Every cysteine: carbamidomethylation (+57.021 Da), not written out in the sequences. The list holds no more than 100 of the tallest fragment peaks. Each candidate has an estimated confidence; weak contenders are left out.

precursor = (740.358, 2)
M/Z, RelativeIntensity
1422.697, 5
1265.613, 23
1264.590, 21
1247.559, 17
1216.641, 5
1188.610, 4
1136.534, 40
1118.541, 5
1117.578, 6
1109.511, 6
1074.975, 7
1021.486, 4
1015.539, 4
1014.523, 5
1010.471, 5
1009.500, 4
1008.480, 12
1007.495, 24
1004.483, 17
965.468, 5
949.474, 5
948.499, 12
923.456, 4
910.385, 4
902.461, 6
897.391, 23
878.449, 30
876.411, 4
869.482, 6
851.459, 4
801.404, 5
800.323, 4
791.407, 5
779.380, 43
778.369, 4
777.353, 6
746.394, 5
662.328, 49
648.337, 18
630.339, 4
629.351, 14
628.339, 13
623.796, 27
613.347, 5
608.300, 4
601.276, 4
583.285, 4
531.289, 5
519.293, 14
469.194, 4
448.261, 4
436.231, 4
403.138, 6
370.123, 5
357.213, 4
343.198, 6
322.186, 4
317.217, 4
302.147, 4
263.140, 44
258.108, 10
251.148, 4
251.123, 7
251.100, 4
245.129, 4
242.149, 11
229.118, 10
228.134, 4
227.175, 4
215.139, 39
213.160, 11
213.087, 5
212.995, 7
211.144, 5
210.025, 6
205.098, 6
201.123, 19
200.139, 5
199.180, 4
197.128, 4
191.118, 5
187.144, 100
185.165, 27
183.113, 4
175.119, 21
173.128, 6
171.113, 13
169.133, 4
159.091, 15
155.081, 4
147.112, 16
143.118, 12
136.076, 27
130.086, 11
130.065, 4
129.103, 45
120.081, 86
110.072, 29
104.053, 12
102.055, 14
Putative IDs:
- TLQEEVMEAMGIK selected as M+1 (90%)
Modifications: none; Theoretical neutral mass: 1477.7157 Da; Bonds covered: 10 of 12; Protein: Large ribosomal subunit protein uL24m (MRPL24, Q96A35); Species: Homo sapiens
Ions assigned:
102.055	immonium E
104.053	immonium M
129.103	y1-H2O
130.086	y1-NH3
147.112	y1
187.144	a2
197.128	b2-H2O
215.139	b2
317.217	y3
343.198	b3
448.261	y4
519.293	y5
601.276	b5
623.796	y11-H2O²⁺
630.339	y6-H2O
648.337	y6
779.380	y7
878.449	y8
1007.495	y9
1118.541	y10-H2O
1136.534	y10
1247.559	y11-NH3
1264.590	y11

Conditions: Material from Homo sapiens was analysed. The sample: material: lung tissue; clinical group: lung adenocarcinoma tumor; method: nanoLC-MS/MS, Q Exactive Plus, data-dependent, label-free. Cleavage enzyme: trypsin. Acquired with HCD fragmentation.